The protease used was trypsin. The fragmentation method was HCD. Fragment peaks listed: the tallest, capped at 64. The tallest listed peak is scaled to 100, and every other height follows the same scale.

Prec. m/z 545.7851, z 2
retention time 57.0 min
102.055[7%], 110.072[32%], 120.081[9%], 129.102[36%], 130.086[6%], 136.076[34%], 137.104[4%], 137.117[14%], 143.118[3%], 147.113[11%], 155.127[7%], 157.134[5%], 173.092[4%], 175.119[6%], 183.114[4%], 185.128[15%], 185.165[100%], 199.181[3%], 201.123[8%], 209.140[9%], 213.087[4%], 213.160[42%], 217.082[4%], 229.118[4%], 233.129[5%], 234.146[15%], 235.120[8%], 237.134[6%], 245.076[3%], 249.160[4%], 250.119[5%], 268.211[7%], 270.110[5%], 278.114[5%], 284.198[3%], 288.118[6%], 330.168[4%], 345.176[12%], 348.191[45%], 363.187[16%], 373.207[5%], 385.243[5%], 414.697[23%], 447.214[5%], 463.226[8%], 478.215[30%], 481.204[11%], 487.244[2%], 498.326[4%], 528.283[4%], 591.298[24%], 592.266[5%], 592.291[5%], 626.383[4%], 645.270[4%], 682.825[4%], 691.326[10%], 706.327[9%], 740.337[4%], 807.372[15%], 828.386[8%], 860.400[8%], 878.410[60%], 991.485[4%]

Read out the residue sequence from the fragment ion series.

Precursor at m/z 545.7851 and 2+, hence neutral mass 1089.556 Da.

For the y series, read from the C-terminus and start from water plus a proton (19.018):
y1 147.113: +128.095 = K
y2 234.146: +87.033 = S
y3 363.187: +129.041 = E
y4 478.215: +115.028 = a gap consistent with D
y5 591.298: +113.083 = L/I
y6 706.327: +115.029 = D
y7 807.372: +101.045 = T
y8 878.410: +71.038 = A
y9 991.485: +113.075 = L/I
MH+ - last y ion: 99.08 = V

Series: b; read from: N-terminus; start: a proton (1.007):
b2 213.160: +212.153 = possibly L/I + V
b3 284.198: +71.038 = A
b4 385.243: +101.045 = T

Reading, N- to C-terminus: VLATDL<115.028>ESK (unresolved stretches are given as masses). Each L may be isoleucine.

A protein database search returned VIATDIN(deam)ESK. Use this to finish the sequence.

N(deam) weighs 115.027, for the gap of 115.028.
Whole peptide: calculated 1089.555 Da, measured 1089.556.

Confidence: very high
Annotated peaks: a_2 at 185.165 | y_8 at 878.410 | b_2 at 213.160 | y_1-H2O at 129.102 | y_4 at 478.215 | y_5 at 591.298 | y_3 at 363.187 | y_7 at 807.372 | y_2 at 234.146 | internal IA at 185.128 | y_3-H2O at 345.176 | y_1 at 147.113 | y_6 at 706.327 | internal DI-CO at 201.123 | y_8-H2O at 860.400 | imm E at 102.055 | internal ATD at 288.118 | y_1-NH3 at 130.086 | b_4 at 385.243 | internal IA-CO at 157.134 | internal ATD-H2O at 270.110 | internal AT at 173.092 | y_9 at 991.485 | internal TD at 217.082 | internal DI at 229.118 | internal TDI at 330.168 | b_3 at 284.198 | internal N(deam)E at 245.076 | y_9-H2O 2+ at 487.244